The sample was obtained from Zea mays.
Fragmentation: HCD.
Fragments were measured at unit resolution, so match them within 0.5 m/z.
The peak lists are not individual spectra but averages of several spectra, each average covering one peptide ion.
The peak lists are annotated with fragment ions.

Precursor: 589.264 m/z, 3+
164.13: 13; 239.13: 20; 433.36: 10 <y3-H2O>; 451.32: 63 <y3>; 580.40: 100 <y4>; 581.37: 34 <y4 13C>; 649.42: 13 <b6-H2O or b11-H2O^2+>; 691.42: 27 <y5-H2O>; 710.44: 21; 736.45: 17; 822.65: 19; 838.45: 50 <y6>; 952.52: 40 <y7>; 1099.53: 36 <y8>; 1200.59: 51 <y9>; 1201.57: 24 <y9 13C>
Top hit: SQNVHTFNEEEFER
Probability: 0.90
Mods: none
Calculated mass: 1764.7703 Da
Matched intensity: 83%
Order not shown by the fragments: S1-H5, F12-R14